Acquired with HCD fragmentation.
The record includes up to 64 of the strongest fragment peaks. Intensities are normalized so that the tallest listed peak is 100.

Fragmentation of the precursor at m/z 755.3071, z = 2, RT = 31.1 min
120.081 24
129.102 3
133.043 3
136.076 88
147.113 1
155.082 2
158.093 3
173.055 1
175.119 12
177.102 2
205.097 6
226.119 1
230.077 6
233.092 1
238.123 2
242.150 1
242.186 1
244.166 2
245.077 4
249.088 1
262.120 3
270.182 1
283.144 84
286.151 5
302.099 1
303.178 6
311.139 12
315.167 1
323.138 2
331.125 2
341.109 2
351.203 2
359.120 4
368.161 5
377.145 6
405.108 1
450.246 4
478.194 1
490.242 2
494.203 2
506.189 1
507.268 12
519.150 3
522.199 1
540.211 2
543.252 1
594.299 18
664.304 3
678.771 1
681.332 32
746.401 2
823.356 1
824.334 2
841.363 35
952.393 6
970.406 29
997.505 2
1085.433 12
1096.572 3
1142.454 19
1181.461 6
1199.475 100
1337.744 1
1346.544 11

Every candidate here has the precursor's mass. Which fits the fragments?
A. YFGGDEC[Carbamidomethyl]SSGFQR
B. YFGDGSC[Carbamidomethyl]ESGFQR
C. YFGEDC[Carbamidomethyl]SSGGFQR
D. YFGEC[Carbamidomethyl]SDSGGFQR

A: YFGGDEC[Carbamidomethyl]SSGFQR.

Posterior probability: 99%
What each peak is: y11+ = 1199.475, imm. Y = 136.076, a2+ = 283.144, y7+ = 841.363, y6+ = 681.332, y8+ = 970.406, imm. F = 120.081, y10+ = 1142.454, y5+ = 594.299, y1+ = 175.119, b2+ = 311.139, y4+ = 507.268, y9+ = 1085.433, y12+ = 1346.544, y2+ = 303.178, internal-GGD = 230.077, y8-H2O+ = 952.393, y11-H2O+ = 1181.461, internal-FG = 205.097, internal-FGGD = 377.145, y2-NH3+ = 286.151, b3+ = 368.161, internal-DE = 245.077, y3+ = 450.246, internal-GGDE = 359.120, internal-FGG = 262.120, y6-NH3+ = 664.304, imm. C(cam) = 133.043, y1-NH3+ = 158.093, y7-NH3+ = 824.334, internal-FG-CO = 177.102, b5+ = 540.211, y4-NH3+ = 490.242, internal-GDE = 302.099, internal-GD = 173.055, internal-DEC[Carbamidomethyl] = 405.108, b5-H2O+ = 522.199, y7-H2O+ = 823.356